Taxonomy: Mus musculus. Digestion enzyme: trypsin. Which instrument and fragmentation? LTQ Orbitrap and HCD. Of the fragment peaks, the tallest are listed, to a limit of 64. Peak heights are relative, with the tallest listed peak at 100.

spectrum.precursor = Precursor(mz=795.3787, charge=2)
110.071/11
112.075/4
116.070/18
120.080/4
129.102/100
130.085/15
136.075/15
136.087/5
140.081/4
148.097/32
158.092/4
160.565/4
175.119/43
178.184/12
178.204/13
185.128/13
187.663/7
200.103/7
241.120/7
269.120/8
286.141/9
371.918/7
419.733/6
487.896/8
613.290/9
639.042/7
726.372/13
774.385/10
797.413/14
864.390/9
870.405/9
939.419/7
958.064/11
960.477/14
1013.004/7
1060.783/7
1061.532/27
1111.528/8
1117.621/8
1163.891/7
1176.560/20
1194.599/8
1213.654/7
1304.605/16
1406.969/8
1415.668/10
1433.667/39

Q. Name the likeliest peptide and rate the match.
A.
1) [Dimethyl]-QEQDTYALSSYTR (confidence 0.90)

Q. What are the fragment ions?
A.
ion	m/z
a1	129.102
y1	175.119
y12	1433.667
y9	1061.532
y10	1176.560
y11	1304.605
imm. Y	136.075
y7	797.413
y8	960.477
int. AL	185.128
y6	726.372
y12-H2O	1415.668
y5	613.290
b2	286.141
b7	864.390
y1-NH3	158.092

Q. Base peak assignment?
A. m/z 129.102, ion a1, the first residue (Q), charge 1+, minus CO.

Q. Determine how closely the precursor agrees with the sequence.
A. The mass error is +3.7 ppm, as the calculated m/z is 795.3757.

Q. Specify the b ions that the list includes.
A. b2 and b7.